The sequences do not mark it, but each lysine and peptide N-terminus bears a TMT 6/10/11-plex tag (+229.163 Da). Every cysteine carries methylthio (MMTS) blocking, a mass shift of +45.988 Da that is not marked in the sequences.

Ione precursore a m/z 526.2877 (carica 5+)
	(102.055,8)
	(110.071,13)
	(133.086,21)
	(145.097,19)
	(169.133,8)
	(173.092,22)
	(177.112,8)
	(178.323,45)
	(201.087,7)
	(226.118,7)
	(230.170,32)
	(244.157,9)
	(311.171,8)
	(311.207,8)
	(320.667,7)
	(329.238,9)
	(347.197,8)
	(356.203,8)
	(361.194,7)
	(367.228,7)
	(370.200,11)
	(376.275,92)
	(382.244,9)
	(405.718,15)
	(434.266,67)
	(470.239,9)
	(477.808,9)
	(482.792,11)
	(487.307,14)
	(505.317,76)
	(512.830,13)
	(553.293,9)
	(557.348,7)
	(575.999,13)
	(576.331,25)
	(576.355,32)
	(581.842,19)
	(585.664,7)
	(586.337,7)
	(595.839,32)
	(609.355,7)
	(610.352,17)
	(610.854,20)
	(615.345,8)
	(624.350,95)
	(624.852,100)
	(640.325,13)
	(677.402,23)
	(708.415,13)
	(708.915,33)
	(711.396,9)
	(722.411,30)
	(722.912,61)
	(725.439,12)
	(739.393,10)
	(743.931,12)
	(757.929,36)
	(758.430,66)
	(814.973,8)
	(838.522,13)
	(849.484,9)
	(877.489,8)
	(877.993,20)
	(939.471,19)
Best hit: VLDRPGPPEGPVAIS(ph)GVTAEK
Confidence: firm
Precursor mass error: -4.4 ppm
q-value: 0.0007
Protein's organism: Mus musculus
Order taken from the database: L2-D3, R4-G6, P8-E9, P11-V12, I14-V17
Assigned peaks: 102.055 is immonium E, 230.170 is tag ion, 244.157 is y2-H2O^2, 329.238 is b1, 376.275 is y1, 434.266 is b6^2, 482.792 is b7^2, 487.307 is y2-H2O, 505.317 is y2, 557.348 is b3, 576.355 is y3, 595.839 is b9^2, 615.345 is b10-H2O^2, 624.350 is b10^2, 624.852 is b10^2+i, 677.402 is y4, 722.411 is b12^2, 757.929 is b13^2, 877.489 is b16-H3PO4^2

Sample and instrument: The biological material was derived from Mus musculus. Conditions of this sample: strain: C57BL/6J; material: quadriceps muscle; extract: TiO2 phosphopeptide enrichment (acetyl-lysine flow-through); sex: female; mixed groups: young, aged, aged + Corylin, pooled reference. Digest: trypsin. Note that the instrument was Orbitrap Fusion Lumos.